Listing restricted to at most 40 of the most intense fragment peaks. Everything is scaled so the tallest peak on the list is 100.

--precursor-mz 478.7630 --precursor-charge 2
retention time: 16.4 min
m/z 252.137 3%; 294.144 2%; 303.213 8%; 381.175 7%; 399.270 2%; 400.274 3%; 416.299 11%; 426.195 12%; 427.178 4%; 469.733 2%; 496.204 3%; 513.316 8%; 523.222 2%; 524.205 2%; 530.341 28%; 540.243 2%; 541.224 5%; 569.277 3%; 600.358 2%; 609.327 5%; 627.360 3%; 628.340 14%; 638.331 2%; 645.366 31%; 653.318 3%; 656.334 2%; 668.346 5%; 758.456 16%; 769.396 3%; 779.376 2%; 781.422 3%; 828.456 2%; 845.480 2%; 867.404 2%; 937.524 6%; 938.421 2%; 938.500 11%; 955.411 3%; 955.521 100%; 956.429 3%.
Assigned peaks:
* 303.213 = y2 +KR
* 416.299 = y3 +L
* 530.341 = y4 +N
* 645.366 = y5 +D
* 758.456 = y6 +L
* 845.480 = y7 +S
* 427.178 = b4
* 541.224 = b5 +N
* 399.270 = y3-NH3
* 513.316 = y4-NH3
* 627.360 = y5-H2O
* 628.340 = y5-NH3
* 828.456 = y7-NH3
* 294.144 = b3-H2O
* 524.205 = b5-NH3
Peptide matches: {"(pyro)-QSLDNLKR": "firm"}
Mods: cyclisation to pyroglutamate on the N-terminus; Chemical formula: C40H69N13O14; Calculated mass: 955.5087 Da; Mass error: +2.9 ppm; Species: Caulobacter vibrioides; Precursor neutral mass: 955.511 Da; Order not fixed by the main ion series: K7-R8

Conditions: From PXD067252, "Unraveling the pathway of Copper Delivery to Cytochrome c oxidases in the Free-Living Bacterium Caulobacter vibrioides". Origin (species): Caulobacter vibrioides NA1000. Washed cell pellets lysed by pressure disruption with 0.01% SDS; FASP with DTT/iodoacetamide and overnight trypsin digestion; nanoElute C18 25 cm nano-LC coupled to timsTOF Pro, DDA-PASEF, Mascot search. Recorded for this sample: strain: NA1000; material: whole cells. The proteins had been digested by trypsin. Acquisition instrument: timsTOF Pro.